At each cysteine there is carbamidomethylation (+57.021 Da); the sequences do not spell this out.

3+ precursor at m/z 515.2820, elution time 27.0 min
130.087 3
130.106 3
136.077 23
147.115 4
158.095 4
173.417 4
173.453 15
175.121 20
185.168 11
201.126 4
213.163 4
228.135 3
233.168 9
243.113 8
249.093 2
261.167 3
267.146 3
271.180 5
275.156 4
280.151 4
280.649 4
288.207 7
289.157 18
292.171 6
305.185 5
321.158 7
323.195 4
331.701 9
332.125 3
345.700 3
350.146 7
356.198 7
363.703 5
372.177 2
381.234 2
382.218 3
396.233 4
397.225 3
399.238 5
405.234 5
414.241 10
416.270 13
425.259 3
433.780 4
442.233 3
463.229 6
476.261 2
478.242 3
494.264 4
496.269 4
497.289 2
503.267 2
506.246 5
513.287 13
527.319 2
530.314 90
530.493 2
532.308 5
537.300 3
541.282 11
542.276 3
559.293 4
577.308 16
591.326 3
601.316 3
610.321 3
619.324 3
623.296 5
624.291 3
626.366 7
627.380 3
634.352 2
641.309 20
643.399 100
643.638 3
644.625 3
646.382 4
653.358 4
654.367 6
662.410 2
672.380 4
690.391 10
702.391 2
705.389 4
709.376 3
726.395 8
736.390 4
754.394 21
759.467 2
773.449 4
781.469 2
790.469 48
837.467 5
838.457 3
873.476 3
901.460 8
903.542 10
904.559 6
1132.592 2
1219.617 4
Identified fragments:
y1 +R	175.12
y2 +I	288.21
y3 +Q	416.27
y4 +N	530.31
y5 +I	643.40
y6 +F	790.47
y7 +I	903.54
b2 +YK	292.17
b4 +TT	494.26
b5 +M[+15.9949]	641.31
b5(2+)	321.16
b6 +I	754.39
b7 +F	901.46
y1-NH3	158.10
y2-NH3	271.18
y3-NH3	399.24
y4-NH3	513.29
y5-NH3	626.37
y6-NH3	773.45
b4-H2O	476.26
b5-CH4SO	577.31
b5-H2O	623.30
b5-NH3	624.29
b6-CH4SO	690.39
b6-H2O	736.39
b7-CH4SO	837.47
b7-H2O(2+)	442.23
a6	726.40
NQ internal	243.11
TM[+15.9949] internal	249.09
TTM[+15.9949] internal	350.15
INQ internal	356.20
TTM[+15.9949]I internal	463.23
KTTM[+15.9949] internal	478.24
FINQ internal	503.27
imm(Y)	136.08
Interpretation: YKTTM[+15.9949]IFINQIR, confident
Mods: oxidation on M5; Elemental formula: C70H114N18O19S; Theoretical neutral mass: 1542.8228 Da; Mass error: +0.9 ppm; Intensity explained: 65%; Bond coverage: 9 of 11; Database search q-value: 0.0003; Organism: Fusobacterium nucleatum; Neutral mass: 1542.824 Da

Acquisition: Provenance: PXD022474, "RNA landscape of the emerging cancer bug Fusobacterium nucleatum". The sample was obtained from Fusobacterium nucleatum subsp. nucleatum ATCC 23726. The sample: strain: ATCC 23726. Proteolysis was carried out with trypsin. The measurements used Orbitrap Fusion as the mass spectrometer and HCD for fragmentation.